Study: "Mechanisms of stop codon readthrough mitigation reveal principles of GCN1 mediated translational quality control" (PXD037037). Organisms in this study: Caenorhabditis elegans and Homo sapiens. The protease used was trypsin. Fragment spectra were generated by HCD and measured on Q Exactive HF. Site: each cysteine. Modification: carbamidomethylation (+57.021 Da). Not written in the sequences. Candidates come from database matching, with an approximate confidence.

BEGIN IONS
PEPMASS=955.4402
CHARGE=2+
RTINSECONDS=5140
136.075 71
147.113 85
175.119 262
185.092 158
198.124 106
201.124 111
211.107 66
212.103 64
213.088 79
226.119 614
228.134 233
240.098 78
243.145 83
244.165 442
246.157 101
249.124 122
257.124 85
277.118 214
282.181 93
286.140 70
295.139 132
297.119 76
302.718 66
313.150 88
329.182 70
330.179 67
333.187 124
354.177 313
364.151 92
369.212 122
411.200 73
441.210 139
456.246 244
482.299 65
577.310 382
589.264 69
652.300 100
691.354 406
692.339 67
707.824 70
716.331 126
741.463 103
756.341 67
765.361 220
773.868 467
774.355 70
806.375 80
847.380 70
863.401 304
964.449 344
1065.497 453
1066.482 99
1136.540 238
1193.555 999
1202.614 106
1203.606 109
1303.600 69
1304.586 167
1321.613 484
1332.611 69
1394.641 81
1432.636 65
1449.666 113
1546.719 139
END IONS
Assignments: 175.119 (y1), 246.157 (y2), 333.187 (y3), 577.310 (y5), 691.354 (y6), 806.375 (y7), 863.401 (y8), 964.449 (y9), 1065.497 (y10), 1136.540 (y11), 1193.555 (y12), 1321.613 (y13), 1449.666 (y14), 1546.719 (y15), 773.868 (y15^2), 277.118 (b2), 364.151 (b3), 589.264 (b5), 1303.600 (y13-H2O), 1304.586 (y13-NH3), 652.300 (y13-H2O^2), 1432.636 (y14-NH3), 716.331 (y14-H2O^2), 765.361 (y15-NH3^2), 756.341 (b7-H2O), 249.124 (a2), 185.092 (int(SP)), 198.124 (int(PQ-CO)), 212.103 (int(NP)), 226.119 (int(PQ)), 257.124 (int(QQ)), 295.139 (int(SPQ-H2O)), 313.150 (int(SPQ)), 354.177 (int(PQQ)), 411.200 (int(PQQG)), 441.210 (int(SPQQ))
Leading candidate: FESPQQGATTGDNPFSAR - 99%
PTMs: none | Monoisotopic mass: 1908.8602 Da | Precursor error: +2.9 ppm | Intensity explained: 73% | Cleavages seen: 15 of 17 | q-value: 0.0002 | Organism: Caenorhabditis elegans | Order not shown by the fragments: F1-E2, P14-F15